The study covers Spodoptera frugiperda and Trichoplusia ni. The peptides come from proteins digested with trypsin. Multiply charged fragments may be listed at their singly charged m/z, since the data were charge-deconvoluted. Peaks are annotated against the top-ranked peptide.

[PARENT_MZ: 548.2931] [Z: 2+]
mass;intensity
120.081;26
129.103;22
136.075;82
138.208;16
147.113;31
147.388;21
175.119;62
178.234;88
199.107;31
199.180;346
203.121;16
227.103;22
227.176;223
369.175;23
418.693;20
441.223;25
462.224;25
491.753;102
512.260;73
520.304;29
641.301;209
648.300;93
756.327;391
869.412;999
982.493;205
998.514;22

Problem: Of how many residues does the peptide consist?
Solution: The peptide has 9 residues.

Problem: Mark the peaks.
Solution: y1 +R at 175.119, y3 +HE at 441.223, y4 +A at 512.260, y5 +E at 641.301, y6 +D at 756.327, y7 +L at 869.412, y8 +L at 982.493, y8++ at 491.753, b2 +IL at 227.176, a2 at 199.180

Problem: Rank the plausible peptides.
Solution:
1) ILLDEAHER (confidence 99%)

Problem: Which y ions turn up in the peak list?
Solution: y1, y3, y4, y5, y6, y7 and y8.

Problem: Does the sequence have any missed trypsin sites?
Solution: Zero.

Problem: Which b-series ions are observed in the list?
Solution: b2.

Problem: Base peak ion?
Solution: Peak m/z 869.412 -> y7: the last 7 residues (LDEAHER), charge 1+.